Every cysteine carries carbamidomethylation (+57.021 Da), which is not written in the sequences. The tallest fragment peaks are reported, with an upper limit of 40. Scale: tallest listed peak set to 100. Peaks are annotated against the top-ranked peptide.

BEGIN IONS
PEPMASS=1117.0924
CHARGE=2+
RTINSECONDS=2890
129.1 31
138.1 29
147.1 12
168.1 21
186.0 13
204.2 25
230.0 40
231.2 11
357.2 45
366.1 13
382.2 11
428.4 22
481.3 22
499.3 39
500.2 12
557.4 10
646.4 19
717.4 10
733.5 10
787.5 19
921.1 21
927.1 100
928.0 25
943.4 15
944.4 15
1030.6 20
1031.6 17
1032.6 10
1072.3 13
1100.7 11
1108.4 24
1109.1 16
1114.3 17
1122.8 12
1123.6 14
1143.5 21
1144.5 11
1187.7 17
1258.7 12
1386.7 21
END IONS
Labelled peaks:
147.1	y1 +K
357.2	y3 +PL
428.4	y4 +A
557.4	y5 +E
787.5	y7 +TE
943.4	y9 +GV
1030.6	y10 +S
1143.5	y11 +L
1258.7	y12 +D
1386.7	y14 +GA
499.3	b5
646.4	b6 +F
733.5	b7 +S
129.1	y1-H2O
382.2	b4-H2O
481.3	b5-H2O
1108.4	precursor-H2O 2+
500.2	b5 isotope
1144.5	y11 isotope
Likeliest peptide: GITKVFSNGADLSGVTEEAPLK, probability 99%
PTMs: none | Molecular formula: C98H161N25O34 | Monoisotopic mass: 2232.1638 Da | Precursor error: +2.9 ppm | Share of listed intensity explained: 46% | Bond coverage: 13 of 21 | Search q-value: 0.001 | Protein's organism: Homo sapiens | Order not fixed by the main ion series: G1-V5, G9-A10, G14-V15, T16-E17, P20-L21

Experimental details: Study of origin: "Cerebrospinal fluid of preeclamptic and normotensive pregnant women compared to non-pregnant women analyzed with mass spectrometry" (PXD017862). Taxonomy: Homo sapiens. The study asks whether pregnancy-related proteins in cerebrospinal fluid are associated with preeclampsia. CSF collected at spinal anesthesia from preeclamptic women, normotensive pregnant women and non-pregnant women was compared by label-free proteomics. Conditions of this sample: material: cerebrospinal fluid. Enzymatic digestion was performed using trypsin. These are HCD spectra acquired on Orbitrap Fusion Lumos. Fragment masses are of low resolution, good to about 0.5 m/z.